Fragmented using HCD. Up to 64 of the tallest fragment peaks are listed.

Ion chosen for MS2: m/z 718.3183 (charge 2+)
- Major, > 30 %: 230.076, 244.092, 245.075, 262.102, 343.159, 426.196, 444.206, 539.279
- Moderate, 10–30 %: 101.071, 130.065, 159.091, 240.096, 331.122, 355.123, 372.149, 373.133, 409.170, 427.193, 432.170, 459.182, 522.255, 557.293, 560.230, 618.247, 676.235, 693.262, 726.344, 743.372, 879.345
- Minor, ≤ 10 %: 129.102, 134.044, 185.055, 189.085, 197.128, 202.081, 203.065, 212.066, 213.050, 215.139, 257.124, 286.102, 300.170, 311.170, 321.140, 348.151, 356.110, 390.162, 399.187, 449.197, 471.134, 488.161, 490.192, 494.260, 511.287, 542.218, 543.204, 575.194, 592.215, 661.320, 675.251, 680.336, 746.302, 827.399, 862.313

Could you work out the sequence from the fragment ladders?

With a charge of 2+, the precursor at m/z 718.3183 amounts to 1434.622 Da as a neutral molecule.

We read the y series from the C-terminus, starting from water plus a proton (19.018):
y1 134.044: +115.026 = D
y2 262.102: +128.058 = Q
y3 390.162: +128.060 = Q
y5 592.215: +202.053 = a gap that could be D + S
y6 693.262: +101.047 = T
y7 879.345: +186.083 = W
Difference between MH+ and the last y ion: 556.28 = a gap, not read here

Reading the b ions from the N-terminus, with a proton (1.007) as the start:
b2 230.076: +229.069 = a gap that could be D + N
b3 343.159: +113.083 = L/I
b4 444.206: +101.047 = T
b5 557.293: +113.087 = L/I
b6 743.372: +186.079 = W

These singly charged ions give only part of the sequence: (229.069 Da)LTLWT(202.053 Da)QQD. Any L could be I.

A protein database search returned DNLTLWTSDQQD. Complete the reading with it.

229.069: DN, 229.070 by calculation
202.053: SD, 202.059 by calculation
The peptide's calculated mass is 1434.626 Da.

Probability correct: 99%
Assignments: 230.076 -> b2; 426.196 -> b4-18; 244.092 -> y2-18; 262.102 -> y2; 539.279 -> b5-18; 245.075 -> y2-17; 444.206 -> b4; 343.159 -> b3; 372.149 -> y3-18; 693.262 -> y6; 432.170 -> int(TSDQ); 879.345 -> y7; 743.372 -> b6; 373.133 -> y3-17; 101.071 -> imm Q; 159.091 -> imm W; 459.182 -> int(SDQQ); 331.122 -> int(SDQ); 676.235 -> y6-17; 557.293 -> b5; 726.344 -> b6-17; 488.161 -> y4-17; 862.313 -> y7-17; 203.065 -> int(SD); 490.192 -> int(WTSD); 575.194 -> y5-17; 202.081 -> a2; 212.066 -> b2-18; 185.055 -> int(SD-18); 592.215 -> y5; 390.162 -> y3; 134.044 -> y1; 257.124 -> int(QQ); 213.050 -> b2-17; 215.139 -> int(LT); 300.170 -> int(LW); 189.085 -> int(TS); 675.251 -> y6-18; 197.128 -> int(LT-18); 827.399 -> b7-17